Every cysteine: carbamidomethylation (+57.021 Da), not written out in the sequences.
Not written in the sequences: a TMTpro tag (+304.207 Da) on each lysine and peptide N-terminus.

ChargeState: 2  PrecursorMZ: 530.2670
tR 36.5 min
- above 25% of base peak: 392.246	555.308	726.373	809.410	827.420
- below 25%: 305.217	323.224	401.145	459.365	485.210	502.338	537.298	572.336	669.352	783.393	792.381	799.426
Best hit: SYNGTVD
Match probability: 98%
Lower-ranked matches: -
PTMs: only the fixed ones | Precursor error: -1.0 ppm | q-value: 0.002 | Protein match: Integrin beta-5 (ITGB5, P18084)
Fragment ions: 392.246 b1, 555.308 b2, 669.352 b3, 726.373 b4, 827.420 b5, 537.298 b2-H2O, 809.410 b5-H2O, 799.426 a5

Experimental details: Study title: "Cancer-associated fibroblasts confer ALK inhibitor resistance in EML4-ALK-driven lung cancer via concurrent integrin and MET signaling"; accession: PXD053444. The sample under study is from Homo sapiens. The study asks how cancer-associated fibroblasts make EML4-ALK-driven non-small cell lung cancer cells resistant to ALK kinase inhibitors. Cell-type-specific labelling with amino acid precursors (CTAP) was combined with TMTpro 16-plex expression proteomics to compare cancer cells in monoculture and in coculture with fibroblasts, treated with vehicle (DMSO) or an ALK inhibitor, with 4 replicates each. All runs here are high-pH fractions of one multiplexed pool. Sample conditions: run type: fraction series; extract: whole proteome (no phospho-enrichment); tmt channels: vehicle (DMSO) or ALK inhibitor (AL1), monoculture or coculture with fibroblasts, 4 replicates each; fraction: 04. enzyme=trypsin. Spectra were acquired on Q Exactive.